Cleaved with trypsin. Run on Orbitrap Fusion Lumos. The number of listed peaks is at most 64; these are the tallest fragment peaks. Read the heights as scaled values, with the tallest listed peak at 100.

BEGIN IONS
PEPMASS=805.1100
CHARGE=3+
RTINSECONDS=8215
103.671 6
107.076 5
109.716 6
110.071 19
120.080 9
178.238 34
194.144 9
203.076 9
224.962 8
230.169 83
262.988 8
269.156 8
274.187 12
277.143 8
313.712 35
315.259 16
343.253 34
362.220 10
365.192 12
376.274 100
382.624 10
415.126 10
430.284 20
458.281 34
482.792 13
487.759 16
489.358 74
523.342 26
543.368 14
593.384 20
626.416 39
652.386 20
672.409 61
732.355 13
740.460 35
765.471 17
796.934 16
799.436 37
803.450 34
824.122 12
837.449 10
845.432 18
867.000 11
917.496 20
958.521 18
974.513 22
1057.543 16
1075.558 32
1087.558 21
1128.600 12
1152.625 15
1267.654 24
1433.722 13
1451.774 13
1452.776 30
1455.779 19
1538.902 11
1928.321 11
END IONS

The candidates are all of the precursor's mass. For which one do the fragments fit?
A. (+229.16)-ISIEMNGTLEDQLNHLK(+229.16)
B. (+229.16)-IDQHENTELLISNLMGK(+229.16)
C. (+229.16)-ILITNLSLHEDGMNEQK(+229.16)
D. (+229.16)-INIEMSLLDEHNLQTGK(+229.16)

Choose A, (+229.16)-ISIEMNGTLEDQLNHLK(+229.16). Looking at matched b and y ions, we get 13 for A, 3 for B, 2 for C and 3 for D.

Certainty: secure
Marked peaks: y1 = 376.274, y2 = 489.358, y3 = 626.416, y3++ = 313.712, y4 = 740.460, b1 = 343.253, b2 = 430.284, b3 = 543.368, b4 = 672.409, b5 = 803.450, b6 = 917.496, b7 = 974.513, b8 = 1075.558, y4-NH3++ = 362.220, y6-NH3++ = 482.792, y12-H2O++ = 796.934, b8-H2O = 1057.543, a1 = 315.259, precursor-NH3+++ = 799.436, int LNH = 365.192, immonium H = 110.071, cleaved tag = 230.169